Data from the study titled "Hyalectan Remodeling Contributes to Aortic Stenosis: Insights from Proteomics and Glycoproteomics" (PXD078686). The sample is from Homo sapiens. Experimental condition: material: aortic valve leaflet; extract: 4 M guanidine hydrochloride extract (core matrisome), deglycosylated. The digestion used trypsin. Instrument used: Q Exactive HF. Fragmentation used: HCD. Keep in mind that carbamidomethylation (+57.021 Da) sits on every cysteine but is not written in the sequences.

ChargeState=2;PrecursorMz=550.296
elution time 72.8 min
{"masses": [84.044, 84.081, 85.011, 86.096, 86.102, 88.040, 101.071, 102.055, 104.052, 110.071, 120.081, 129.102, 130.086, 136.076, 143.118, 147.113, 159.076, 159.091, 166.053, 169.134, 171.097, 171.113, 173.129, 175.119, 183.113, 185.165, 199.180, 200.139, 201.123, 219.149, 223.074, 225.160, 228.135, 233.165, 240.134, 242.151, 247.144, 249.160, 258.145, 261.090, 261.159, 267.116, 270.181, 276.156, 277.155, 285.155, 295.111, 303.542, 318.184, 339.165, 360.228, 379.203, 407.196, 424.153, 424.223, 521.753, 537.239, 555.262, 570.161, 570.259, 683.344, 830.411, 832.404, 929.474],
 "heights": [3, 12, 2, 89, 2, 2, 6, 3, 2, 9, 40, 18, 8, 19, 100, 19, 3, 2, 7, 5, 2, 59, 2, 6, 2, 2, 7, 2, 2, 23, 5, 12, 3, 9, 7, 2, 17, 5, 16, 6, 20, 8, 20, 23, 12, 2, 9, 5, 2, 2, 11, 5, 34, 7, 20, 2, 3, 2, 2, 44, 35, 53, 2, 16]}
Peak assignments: 84.044 (imm. E-H2O), 84.081 (imm. K-NH3), 86.096 (imm. L/I), 102.055 (imm. E), 104.052 (imm. M), 120.081 (imm. F), 129.102 (y1-H2O), 130.086 (y1-NH3), 136.076 (imm. Y), 143.118 (a2), 147.113 (y1), 171.113 (b2), 219.149 (internal-VF-CO), 233.165 (internal-FL-CO), 247.144 (internal-VF), 249.160 (internal-LY-CO), 258.145 (y2-H2O), 261.090 (internal-ME), 261.159 (internal-FL), 267.116 (internal-YM-CO), 270.181 (b3), 276.156 (y2), 277.155 (internal-LY), 295.111 (internal-YM), 360.228 (internal-LVF), 407.196 (y3), 424.153 (internal-YME), 424.223 (internal-FLY), 537.239 (internal-LYME), 555.262 (internal-FLYM), 570.259 (y4), 683.344 (y5), 830.411 (y6), 929.474 (y7)
Proposed peptide: GLVFLYMEK, 99%
PTMs: none